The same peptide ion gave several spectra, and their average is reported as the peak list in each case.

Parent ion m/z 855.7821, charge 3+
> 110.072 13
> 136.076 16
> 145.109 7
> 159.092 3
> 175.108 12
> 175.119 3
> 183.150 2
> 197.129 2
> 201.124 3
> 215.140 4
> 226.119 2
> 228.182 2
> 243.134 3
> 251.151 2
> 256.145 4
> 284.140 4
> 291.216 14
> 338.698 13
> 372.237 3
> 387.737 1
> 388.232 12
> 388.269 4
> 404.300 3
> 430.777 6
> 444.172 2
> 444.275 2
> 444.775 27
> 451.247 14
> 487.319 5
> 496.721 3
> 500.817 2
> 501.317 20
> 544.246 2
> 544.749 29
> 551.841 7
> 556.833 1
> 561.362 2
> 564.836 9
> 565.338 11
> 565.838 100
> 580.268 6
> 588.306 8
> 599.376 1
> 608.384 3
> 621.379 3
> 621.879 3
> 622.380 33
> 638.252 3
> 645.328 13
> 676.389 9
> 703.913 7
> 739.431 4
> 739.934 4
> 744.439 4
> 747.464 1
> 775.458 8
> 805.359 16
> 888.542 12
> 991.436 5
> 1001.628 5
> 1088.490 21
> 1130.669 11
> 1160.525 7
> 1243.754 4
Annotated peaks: 565.838 [b8++], 622.380 [b9++], 544.749 [y7++], 444.775 [b6++], 1088.490 [y7], 501.317 [b7++], 136.076 [imm(Y)], 805.359 [y5], 451.247 [y2], 291.216 [y1], 645.328 [y4], 110.072 [imm(H)], 338.698 [b4++], 388.232 [b5++], 888.542 [b6], 1130.669 [b8], 676.389 [b4], 775.458 [b5], 588.306 [y3], 145.109 [whole tag], 703.913 [b10++], 580.268 [y8++], 1001.628 [b7], 991.436 [y6], 739.934 [b11++ isotope], 284.140 [PW internal], 256.145 [PW-CO internal], 215.140 [IE-CO internal], 1243.754 [b9], 739.431 [b11++], 243.134 [IE internal], 638.252 [PWC(cam)GH internal], 159.092 [imm(W)], 444.172 [PWC(cam) internal], 561.362 [b3], 556.833 [b8-H2O++], 747.464 [a5]
Candidate peptides: {"(itraq4)-SGK(itraq4)DVLIEIYAPWC(cam)GHC(cam)K(itraq4)": "99%"}
Modifications: an iTRAQ 4-plex tag on the N-terminus, an iTRAQ 4-plex tag on K3, carbamidomethylation on C14, carbamidomethylation on C17 and an iTRAQ 4-plex tag on K18
Calculated monoisotopic mass: 2564.3245 Da
Bonds covered: 15 of 17
Order not shown by the fragments: S1-K3

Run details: The sample was taken from Plasmodium falciparum. The fragments were produced by HCD.